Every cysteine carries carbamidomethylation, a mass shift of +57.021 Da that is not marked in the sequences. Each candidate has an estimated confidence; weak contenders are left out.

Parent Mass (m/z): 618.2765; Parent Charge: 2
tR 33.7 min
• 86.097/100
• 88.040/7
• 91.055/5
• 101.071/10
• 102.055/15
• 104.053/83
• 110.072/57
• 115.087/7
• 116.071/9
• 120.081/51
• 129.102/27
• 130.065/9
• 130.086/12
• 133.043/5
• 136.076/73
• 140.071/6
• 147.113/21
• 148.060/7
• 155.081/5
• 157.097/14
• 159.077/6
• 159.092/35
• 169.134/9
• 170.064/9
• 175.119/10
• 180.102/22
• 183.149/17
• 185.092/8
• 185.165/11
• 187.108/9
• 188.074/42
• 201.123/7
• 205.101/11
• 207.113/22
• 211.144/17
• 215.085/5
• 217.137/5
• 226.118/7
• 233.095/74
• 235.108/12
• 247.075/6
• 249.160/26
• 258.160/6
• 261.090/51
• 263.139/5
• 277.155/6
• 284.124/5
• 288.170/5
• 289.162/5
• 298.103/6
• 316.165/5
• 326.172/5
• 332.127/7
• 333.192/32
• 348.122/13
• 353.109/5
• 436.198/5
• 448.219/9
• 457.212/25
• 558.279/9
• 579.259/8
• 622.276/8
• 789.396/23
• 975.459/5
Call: MEADPLMDWK
Conf.: very high, 99%
Other candidates: none found
Calculated mass: 1234.5362 Da; Precursor error: +1.8 ppm; Precursor neutral mass: 1234.538 Da; Residues the ladder does not order: M1-E2, P5-L6
Identified fragments:
* 86.097 = imm L/I
* 88.040 = imm D
* 102.055 = imm E
* 104.053 = imm M
* 129.102 = y(1)-H2O
* 130.086 = y(1)-NH3
* 147.113 = y(1)
* 159.092 = imm W
* 183.149 = internal PL-CO
* 211.144 = internal PL
* 233.095 = a(2)
* 247.075 = internal MD
* 261.090 = b(2)
* 284.124 = internal ADP
* 316.165 = y(2)-NH3
* 326.172 = internal DPL
* 332.127 = b(3)
* 333.192 = y(2)
* 448.219 = y(3)
* 457.212 = internal DPLM
* 579.259 = y(4)
* 789.396 = y(6)
* 975.459 = y(8)

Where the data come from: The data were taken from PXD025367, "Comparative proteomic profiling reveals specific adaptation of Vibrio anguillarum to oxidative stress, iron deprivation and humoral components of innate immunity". Conditions of this sample: organism: Vibrio anguillarum. The peptides come from proteins digested with trypsin. Measured on Q Exactive (HCD).